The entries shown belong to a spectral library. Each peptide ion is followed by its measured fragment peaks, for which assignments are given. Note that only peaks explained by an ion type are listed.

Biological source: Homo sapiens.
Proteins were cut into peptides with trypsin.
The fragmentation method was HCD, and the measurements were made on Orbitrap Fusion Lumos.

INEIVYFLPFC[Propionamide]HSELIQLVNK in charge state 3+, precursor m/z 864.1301
211.1072	102	b2-17
216.0980	114	int(NE-28)
228.1342	430	b2
244.0928	243	int(NE)
261.1562	368	y2
263.1393	181	int(VY)
283.1443	89	int(YF-28)
311.1395	137	int(YF)
340.1510	106	b3-17
357.1775	999	b3
360.2250	139	y3
410.2080	212	int(VYF)
456.2471	210	int(NEIV)
470.2622	158	b4
473.3097	121	y4
799.9256	889	y13^2
856.4676	295	y14^2
930.0015	162	y15^2
1011.5312	382	y16^2
1043.6106	153	y9
1061.0701	270	y17^2
1180.6714	182	y10
1354.7120	120	y11
1598.8385	634	y13
Reliability: fairly confident

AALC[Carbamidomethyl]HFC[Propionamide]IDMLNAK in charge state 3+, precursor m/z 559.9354
143.0815	426	b2
147.1129	384	y1
200.1394	177	y2-18
201.1234	342	y2-17
218.1498	305	y2
256.1658	196	b3
315.1672	220	y3-17
332.1941	518	y3
411.1826	259	int(LC[Carbamidomethyl]H)
445.2787	369	y4
576.3195	558	y5
631.8074	674	y10^2
691.3474	999	y6
711.8231	653	y11^2
768.3657	744	y12^2
803.8827	514	y13^2
874.3746	215	b7
978.4755	615	y8
1125.5428	721	y9
1262.6072	258	y10
Reliability: fairly confident

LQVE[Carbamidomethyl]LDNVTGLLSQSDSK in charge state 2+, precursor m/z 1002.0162
159.0763	95	int(TG)
225.1236	136	b2-17
228.1348	51	int(QV)
234.1449	158	y2
242.1501	999	b2
258.1454	85	int(VTG)
272.1605	64	int(TGL)
286.1404	277	int(VE[Carbamidomethyl])
341.2190	327	b3
349.1723	62	y3
399.2239	96	int(VE[Carbamidomethyl]L)
414.2001	91	int(QVE[Carbamidomethyl])
436.2044	201	y4
499.2843	48	a4
510.2532	58	b4-17
514.2474	51	int(VE[Carbamidomethyl]LD)
527.2829	169	b4
547.2414	55	y5-17
564.2634	155	y5
640.3665	52	b5
651.2963	571	y6
764.3797	348	y7
852.4046	55	b7-17
877.4626	105	y8
934.4821	501	y9
968.5062	69	b8
1017.5231	62	y10-18
1035.5309	884	y10
1134.5952	249	y11
1248.6399	289	y12
1346.6382	76	y13-17
1363.6652	545	y13
1459.7140	47	y14-17
1476.7473	479	y14
1645.8015	65	y15-17
1662.8079	235	y15
1761.8798	212	y16
Reliability: fairly confident